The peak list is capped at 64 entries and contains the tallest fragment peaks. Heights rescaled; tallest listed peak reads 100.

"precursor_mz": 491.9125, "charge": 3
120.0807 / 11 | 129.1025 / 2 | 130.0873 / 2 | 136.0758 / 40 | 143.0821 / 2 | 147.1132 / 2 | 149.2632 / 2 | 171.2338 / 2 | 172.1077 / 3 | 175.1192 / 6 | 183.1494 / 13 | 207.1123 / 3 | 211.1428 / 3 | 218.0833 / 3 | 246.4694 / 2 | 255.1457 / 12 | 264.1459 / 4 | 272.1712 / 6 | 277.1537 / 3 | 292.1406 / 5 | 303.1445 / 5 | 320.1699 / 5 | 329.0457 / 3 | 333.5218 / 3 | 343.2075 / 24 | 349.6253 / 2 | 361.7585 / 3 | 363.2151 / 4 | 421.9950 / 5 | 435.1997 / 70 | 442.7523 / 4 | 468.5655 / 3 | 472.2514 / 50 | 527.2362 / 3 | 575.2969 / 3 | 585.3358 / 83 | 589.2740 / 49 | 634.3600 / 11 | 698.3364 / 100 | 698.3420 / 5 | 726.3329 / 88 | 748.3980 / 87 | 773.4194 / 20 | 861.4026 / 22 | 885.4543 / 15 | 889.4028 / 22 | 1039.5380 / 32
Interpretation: YRDPGHYLEAPR [99%]
Modifications: none; Formula: C66H96N20O19; Theoretical neutral mass: 1472.7161 Da; Mass error: -0.3 ppm; Matched intensity: 86%; Backbone bonds with an ion: 9 of 11; Measured neutral mass: 1472.716 Da; Residues whose order the peaks leave open: Y1-R2, P4-G5
Fragment assignments: a6 = 698.3364, b6 = 726.3329, y6 = 748.3980, y5 = 585.3358, b3 = 435.1997, y4 = 472.2514, b5 = 589.2740, imm Y = 136.0758, y9 = 1039.5380, y3 = 343.2075, a7 = 861.4026, b7 = 889.4028, y7 = 885.4543, y2-NH3 = 255.1457, y2 = 272.1712, y1 = 175.1192, b2-NH3 = 303.1445, internal PGH = 292.1406, b2 = 320.1699, y3++ = 172.1077, internal YL = 277.1537

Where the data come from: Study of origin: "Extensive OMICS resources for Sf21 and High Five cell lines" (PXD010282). The study covers Spodoptera frugiperda and Trichoplusia ni. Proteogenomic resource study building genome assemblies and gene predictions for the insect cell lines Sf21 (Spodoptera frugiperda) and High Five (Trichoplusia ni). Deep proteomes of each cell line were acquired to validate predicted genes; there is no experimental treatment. The sample: strain: High Five; material: cells; extract: tryptic peptides, high pH reversed-phase prefractionated; method: MaxQuant Andromeda peak list, HCD FTMS. Proteins were proteolysed with trypsin. Fragment m/z values are singly charged equivalents where a charge could be assigned, and as recorded otherwise.